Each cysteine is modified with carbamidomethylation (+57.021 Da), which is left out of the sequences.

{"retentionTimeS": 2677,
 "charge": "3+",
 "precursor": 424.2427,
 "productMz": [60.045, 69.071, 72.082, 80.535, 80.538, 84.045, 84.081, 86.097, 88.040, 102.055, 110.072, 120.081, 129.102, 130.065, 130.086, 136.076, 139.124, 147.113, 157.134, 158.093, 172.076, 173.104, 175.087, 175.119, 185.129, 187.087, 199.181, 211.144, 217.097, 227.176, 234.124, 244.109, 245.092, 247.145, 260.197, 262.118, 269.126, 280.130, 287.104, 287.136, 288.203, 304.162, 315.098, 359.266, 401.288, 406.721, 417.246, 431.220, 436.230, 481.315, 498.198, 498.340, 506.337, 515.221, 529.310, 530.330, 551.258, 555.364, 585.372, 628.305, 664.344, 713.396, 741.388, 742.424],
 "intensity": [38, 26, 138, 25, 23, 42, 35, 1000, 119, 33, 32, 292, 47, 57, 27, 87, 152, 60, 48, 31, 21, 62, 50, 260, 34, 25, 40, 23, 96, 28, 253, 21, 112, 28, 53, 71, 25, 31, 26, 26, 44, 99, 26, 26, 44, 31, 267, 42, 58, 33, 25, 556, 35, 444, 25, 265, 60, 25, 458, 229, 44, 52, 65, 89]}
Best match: NREDLLILER
Conf.: 99%
PTMs: none; Theoretical neutral mass: 1269.7041 Da; Bonds covered: 6 of 9; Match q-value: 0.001; Neutral mass: 1269.706 Da
Annotation: 84.045 immonium E-H2O, 86.097 immonium L/I, 88.040 immonium D, 102.055 immonium E, 158.093 y(1)-NH3, 175.119 y(1), 199.181 internal-LL-CO, 227.176 internal-LL, 287.136 y(2)-NH3, 304.162 y(2), 417.246 y(3), 498.198 b(4)-NH3, 515.221 b(4), 530.330 y(4), 628.305 b(5), 713.396 a(6), 741.388 b(6)

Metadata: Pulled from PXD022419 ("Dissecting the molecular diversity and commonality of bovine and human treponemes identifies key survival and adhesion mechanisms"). Sample conditions: organism: Treponema phagedenis; material: cell pellet. The sample was digested using trypsin. Source instrument: Q Exactive.